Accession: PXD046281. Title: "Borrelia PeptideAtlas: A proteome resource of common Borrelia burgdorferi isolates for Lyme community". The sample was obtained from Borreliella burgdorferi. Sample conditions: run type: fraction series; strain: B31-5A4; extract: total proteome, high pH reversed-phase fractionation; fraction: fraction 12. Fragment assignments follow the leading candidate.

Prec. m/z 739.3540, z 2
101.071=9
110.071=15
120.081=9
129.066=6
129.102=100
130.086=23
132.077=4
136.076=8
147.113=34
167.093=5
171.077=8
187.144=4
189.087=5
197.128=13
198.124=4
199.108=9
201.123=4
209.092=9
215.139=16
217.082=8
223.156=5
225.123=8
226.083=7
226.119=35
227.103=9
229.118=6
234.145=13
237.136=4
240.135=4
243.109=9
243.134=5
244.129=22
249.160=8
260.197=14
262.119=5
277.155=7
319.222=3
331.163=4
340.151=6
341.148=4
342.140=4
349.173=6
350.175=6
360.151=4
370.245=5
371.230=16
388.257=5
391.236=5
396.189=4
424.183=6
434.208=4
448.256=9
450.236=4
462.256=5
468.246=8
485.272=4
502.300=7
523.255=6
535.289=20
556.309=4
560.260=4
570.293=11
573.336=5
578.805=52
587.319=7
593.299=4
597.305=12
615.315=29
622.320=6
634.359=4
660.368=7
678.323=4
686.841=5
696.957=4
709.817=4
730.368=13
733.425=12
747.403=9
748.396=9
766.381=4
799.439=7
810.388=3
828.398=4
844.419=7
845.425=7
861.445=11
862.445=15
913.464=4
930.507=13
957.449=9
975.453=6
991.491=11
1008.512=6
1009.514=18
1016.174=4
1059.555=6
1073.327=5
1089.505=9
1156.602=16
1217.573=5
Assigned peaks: Imm-Q = 101.071 | Imm-F = 120.081 | y(1)-H2O = 129.102 | y(1)-NH3 = 130.086 | y(1) = 147.113 | a(2) = 197.128 | b(2) = 225.123 | y(2) = 260.197 | b(3) = 340.151 | SSAN internal = 360.151 | y(3)-H2O = 370.245 | y(3)-NH3 = 371.230 | y(3) = 388.257 | b(4)-H2O = 450.236 | b(4) = 468.246 | y(4)-NH3 = 485.272 | y(4) = 502.300 | y(5)-NH3 = 556.309 | y(5) = 573.336 | a(5) = 587.319 | b(5)-H2O = 597.305 | b(5) = 615.315 | y(6) = 660.368 | y(7) = 747.403 | y(7) M+1 = 748.396 | y(8)-H2O = 844.419 | y(8)-H2O M+1 = 845.425 | b(9)-H2O = 957.449 | b(9) = 975.453 | y(9)-H2O = 991.491 | y(9) = 1009.514 | b(10) = 1089.505
Sequence: (pyro)-ELDKFN(deam)SSANQLK isolated at M+1 - high, 90%
Mods: cyclisation to pyroglutamate on the N-terminus and deamidation on N6
Backbone bonds with an ion: 11 of 12